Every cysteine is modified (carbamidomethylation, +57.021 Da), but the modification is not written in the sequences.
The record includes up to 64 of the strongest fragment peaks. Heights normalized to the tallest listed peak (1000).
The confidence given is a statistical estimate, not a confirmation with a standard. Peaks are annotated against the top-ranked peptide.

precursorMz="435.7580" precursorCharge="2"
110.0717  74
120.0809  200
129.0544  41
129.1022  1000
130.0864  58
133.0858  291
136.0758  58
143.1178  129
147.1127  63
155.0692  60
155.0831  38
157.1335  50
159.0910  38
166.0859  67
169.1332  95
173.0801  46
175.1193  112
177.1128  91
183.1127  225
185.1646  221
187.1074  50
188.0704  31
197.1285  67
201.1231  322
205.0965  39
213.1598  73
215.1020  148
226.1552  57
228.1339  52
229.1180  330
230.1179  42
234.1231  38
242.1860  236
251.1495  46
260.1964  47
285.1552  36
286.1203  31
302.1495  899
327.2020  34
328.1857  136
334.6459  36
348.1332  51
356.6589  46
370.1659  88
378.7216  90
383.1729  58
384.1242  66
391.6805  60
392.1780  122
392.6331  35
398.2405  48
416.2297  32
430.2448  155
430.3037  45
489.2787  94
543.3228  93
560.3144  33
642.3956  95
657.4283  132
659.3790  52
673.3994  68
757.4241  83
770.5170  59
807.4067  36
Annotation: immonium W (159.0910) | a2 (201.1231) | y1 (205.0965) | b2 (229.1180) | y2 (302.1495) | b3 (328.1857) | y3 (430.2448) | y4 (543.3228) | y5 (642.3956) | y6 (757.4241)
Possible identities:
#1 LDVLKPW [99%]
Elemental formula: C43H67N9O10; Bonds covered: 6 of 6; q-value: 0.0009; Specificity: one end was not made by the enzyme; Residues whose order the peaks leave open: none

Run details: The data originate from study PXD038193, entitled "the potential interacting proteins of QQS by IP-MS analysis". The sample under study is from Arabidopsis thaliana. Experimental condition: material: anthers; time: flower stage 12-15; genotype: wild type; extract: anti-FLAG immunoprecipitation. Peptides were produced with trypsin as the protease. Spectra from LTQ, fragmentation method HCD.